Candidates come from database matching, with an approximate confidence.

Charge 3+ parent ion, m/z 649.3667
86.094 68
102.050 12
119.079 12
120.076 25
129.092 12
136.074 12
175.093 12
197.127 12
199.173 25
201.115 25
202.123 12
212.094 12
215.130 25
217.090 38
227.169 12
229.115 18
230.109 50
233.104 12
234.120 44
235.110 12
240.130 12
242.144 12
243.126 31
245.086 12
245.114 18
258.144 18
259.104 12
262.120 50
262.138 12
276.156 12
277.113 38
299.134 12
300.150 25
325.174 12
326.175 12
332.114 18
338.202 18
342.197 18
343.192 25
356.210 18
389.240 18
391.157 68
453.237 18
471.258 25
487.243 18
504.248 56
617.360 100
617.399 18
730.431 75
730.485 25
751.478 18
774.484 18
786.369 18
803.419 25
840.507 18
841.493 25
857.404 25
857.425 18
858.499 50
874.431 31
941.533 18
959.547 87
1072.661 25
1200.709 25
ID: NFEILEGAITQIIDLEK
Confidence: 99%
Modified residues: none
Calculated monoisotopic mass: 1945.0408 Da
Precursor error: +19.2 ppm
Explained intensity: 46%
Neutral mass: 1945.078 Da
Order not shown by the fragments: N1-F2, L5-A8, I13-D14, E16-K17
Fragment assignments: 86.094 L/I immonium | 234.120 a2 | 258.144 y2-H2O | 262.120 b2 | 276.156 y2 | 389.240 y3 | 391.157 b3 | 487.243 y4-NH3 | 504.248 b4 | 617.360 y5 | 730.431 y6 | 786.369 b7-NH3 | 857.404 b8-NH3 | 858.499 y7 | 874.431 b8 | 941.533 y8-H2O | 959.547 y8

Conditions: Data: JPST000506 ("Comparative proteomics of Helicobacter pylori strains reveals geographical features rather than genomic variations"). Sample conditions: organism: Helicobacter pylori. Proteolysis: trypsin.